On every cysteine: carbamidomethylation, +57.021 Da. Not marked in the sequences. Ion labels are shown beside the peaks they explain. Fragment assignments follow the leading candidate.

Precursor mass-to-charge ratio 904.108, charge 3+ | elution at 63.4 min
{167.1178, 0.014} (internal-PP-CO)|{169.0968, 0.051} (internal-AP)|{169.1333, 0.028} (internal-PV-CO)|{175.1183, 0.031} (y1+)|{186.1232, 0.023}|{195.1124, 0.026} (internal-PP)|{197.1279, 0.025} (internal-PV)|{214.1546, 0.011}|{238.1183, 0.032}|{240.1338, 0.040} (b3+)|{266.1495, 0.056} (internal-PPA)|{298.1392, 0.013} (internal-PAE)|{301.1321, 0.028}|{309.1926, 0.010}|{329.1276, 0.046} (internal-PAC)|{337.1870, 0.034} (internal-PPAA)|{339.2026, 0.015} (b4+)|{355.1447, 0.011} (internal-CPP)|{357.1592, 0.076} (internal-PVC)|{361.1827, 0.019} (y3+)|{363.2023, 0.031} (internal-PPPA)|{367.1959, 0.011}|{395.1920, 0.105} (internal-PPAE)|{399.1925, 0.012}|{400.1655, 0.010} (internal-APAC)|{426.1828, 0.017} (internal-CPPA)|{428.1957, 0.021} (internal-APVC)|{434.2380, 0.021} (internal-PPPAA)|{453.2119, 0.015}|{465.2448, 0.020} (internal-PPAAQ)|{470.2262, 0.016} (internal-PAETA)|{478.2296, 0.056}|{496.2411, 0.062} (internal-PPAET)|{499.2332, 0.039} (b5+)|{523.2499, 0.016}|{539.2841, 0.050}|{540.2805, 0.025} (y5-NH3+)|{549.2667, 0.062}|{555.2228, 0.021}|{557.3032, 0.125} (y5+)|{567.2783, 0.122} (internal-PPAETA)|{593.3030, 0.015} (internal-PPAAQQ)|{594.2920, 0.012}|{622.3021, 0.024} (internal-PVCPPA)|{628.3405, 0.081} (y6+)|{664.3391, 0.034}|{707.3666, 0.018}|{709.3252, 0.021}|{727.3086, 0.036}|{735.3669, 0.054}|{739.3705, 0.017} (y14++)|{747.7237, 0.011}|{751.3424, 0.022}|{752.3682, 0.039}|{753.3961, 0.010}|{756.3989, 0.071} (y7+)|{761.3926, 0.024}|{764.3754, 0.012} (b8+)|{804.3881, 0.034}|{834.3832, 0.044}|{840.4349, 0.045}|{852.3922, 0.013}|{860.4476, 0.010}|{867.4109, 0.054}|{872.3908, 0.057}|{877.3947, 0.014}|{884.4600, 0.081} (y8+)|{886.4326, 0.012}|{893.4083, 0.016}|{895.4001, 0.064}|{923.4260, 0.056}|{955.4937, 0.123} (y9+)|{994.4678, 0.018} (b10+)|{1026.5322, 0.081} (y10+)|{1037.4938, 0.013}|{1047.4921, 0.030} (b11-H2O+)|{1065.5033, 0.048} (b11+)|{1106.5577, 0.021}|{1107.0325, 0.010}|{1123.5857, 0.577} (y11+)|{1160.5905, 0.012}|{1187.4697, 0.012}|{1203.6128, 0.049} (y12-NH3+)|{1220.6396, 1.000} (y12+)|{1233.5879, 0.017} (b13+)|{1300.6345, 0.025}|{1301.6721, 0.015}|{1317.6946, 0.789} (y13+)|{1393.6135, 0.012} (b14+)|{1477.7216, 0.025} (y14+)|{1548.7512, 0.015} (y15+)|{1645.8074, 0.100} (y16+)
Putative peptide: AAPVCPPAETAPACPPPAAQQAPVGER (high)
Mods: only the fixed ones
Molecular formula: C116H184N34O37S2
Calculated mass: 2709.3003 Da
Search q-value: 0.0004
Protein match: Uncharacterized protein (g.33576, A0A1B6GL70)
Stretches of unproven order: A1-P3, P6-A8, E9-T10, P23-V24, G25-E26

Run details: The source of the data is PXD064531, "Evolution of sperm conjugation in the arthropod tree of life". Sample conditions: organism: Cuerna striata; material: spermatostyles (pooled from several males); extract: SDS-PAGE gel slice, in-gel tryptic digest; fraction: gel slice 2. The proteins had been digested by trypsin. Acquisition was done on Orbitrap Fusion Lumos.